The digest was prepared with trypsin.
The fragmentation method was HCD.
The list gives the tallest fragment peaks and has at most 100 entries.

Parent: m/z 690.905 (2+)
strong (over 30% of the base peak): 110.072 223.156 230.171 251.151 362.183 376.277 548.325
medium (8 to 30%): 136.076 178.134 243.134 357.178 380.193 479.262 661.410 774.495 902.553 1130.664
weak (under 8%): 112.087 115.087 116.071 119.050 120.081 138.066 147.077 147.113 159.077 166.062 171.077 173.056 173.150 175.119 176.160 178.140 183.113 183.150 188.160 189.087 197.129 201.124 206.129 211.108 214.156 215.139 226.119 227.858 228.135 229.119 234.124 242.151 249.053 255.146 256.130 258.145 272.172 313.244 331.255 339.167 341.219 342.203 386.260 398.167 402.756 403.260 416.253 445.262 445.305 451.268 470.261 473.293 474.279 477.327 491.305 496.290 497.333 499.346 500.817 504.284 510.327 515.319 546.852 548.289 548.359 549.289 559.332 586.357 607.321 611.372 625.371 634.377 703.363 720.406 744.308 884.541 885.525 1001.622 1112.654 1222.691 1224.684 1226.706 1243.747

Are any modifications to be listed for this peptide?
Yes. To report: a TMT 6/10/11-plex tag on K10.

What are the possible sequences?
HIEVQLLGDK[+229.1629]
Posterior probability: 99%
Other candidates: none

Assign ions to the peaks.
110.072 H immonium, 173.056 int. GD, 201.124 int. EV-CO, 211.108 int. EV-H2O, 214.156 int. QL-CO, 215.139 int. IE-CO, 223.156 a2+, 228.135 int. VQ, 229.119 int. EV, 230.171 intact tag, 242.151 int. QL, 243.134 int. IE, 251.151 b2+, 339.167 int. EVQ-H2O, 341.219 int. VQL, 342.203 int. IEV, 357.178 int. EVQ, 362.183 b3-H2O+, 376.277 y1+, 380.193 b3+, 451.268 a4+, 470.261 int. IEVQ, 473.293 y2-H2O+, 474.279 y2-NH3+, 479.262 b4+, 491.305 y2+, 548.325 y3+, 607.321 b5+, 661.410 y4+, 720.406 b6+, 774.495 y5+, 884.541 y6-H2O+, 885.525 y6-NH3+, 902.553 y6+, 1001.622 y7+, 1112.654 y8-H2O+, 1130.664 y8+, 1243.747 y9+

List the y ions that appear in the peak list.
y1, y2, y3, y4, y5, y6, y7, y8 and y9.

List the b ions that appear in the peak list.
b2, b3, b4, b5 and b6.

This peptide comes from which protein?
Pyruvate carboxylase (Pcb, Q0E9E2), residues 246 to 255.

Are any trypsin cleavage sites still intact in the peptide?
None present.